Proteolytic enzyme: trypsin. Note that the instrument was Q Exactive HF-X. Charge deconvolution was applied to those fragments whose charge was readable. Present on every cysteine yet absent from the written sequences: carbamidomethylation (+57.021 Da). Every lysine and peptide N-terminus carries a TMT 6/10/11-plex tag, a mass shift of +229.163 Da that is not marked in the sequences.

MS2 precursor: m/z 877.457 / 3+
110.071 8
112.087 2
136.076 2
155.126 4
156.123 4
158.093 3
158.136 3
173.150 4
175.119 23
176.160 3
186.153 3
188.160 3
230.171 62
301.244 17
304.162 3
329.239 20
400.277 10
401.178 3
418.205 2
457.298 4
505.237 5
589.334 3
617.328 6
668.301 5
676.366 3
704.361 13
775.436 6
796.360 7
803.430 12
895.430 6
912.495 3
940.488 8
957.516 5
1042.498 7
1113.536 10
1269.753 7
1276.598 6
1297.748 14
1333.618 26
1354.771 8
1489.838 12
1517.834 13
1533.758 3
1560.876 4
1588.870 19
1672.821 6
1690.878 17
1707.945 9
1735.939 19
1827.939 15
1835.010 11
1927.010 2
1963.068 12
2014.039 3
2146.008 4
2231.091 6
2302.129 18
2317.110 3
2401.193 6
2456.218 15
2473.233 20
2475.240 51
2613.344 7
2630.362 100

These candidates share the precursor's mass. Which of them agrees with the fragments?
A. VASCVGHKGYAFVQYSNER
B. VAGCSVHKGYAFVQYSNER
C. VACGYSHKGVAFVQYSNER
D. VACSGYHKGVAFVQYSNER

Answer: B

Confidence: confident, 99%
Peak identities: immonium H (110.071) | immonium R-NH3 (112.087) | immonium Y (136.076) | y1-NH3 (158.093) | y1 (175.119) | tag ion (230.171) | a1 (301.244) | y2 (304.162) | b1 (329.239) | b2 (400.277) | y3-NH3 (401.178) | y3 (418.205) | b3 (457.298) | y4 (505.237) | a4 (589.334) | b4 (617.328) | y5 (668.301) | a5 (676.366) | b5 (704.361) | a6 (775.436) | y6 (796.360) | b6 (803.430) | y7 (895.430) | a7 (912.495) | b7 (940.488) | y8 (1042.498) | y9 (1113.536) | a8 (1269.753) | y10 (1276.598) | b8 (1297.748) | y11 (1333.618) | b9 (1354.771) | a10 (1489.838) | b10 (1517.834) | a11 (1560.876) | b11 (1588.870) | y12 (1690.878) | a12 (1707.945) | b12 (1735.939) | y13 (1827.939) | b13 (1835.010) | y14 (1927.010) | b14 (1963.068) | y15 (2014.039) | y17 (2231.091) | y18 (2302.129) | precursor (2630.362)